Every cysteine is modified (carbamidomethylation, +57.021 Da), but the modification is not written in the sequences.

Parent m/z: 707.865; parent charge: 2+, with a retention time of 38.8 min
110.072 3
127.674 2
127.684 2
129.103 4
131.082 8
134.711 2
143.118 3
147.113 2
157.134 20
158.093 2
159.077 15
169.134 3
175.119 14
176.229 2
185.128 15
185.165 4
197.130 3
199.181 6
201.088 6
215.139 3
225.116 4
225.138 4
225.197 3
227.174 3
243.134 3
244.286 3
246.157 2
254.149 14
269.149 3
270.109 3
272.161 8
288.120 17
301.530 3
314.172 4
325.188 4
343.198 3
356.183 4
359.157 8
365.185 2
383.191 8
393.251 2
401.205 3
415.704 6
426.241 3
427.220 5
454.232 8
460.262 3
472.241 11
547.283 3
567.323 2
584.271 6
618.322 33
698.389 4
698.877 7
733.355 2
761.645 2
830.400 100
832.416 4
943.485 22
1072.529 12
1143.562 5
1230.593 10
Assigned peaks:
y1	175.119
y5	547.283
y6	618.322
y7	733.355
y8	830.400
y8++	415.704
y9	943.485
y10	1072.529
y11	1143.562
y12	1230.593
b2	185.128
b3	272.161
b4	343.198
b5	472.241
y1-NH3	158.093
b3-H2O	254.149
b4-H2O	325.188
b5-H2O	454.232
a2	157.134
internal SA-CO	131.082
internal SA	159.077
internal AE	201.088
internal EL-CO	215.139
internal EL	243.134
internal SAE-H2O	270.109
internal SAE	288.120
internal AEL	314.172
internal LSAE	401.205
Candidate sequences:
1) ALSAELPDASGVER - 0.99
Modifications: none
Bonds covered: 9 of 13
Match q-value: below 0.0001
Precursor neutral mass: 1413.715 Da
Order taken from the database: A1-L2, S10-E13

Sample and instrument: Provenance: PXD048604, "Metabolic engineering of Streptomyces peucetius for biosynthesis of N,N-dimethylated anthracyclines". Material from Streptomyces peucetius subsp. caesius was analysed. The digestion used trypsin. The instrument in this experiment was Q Exactive HF; ions were fragmented by HCD.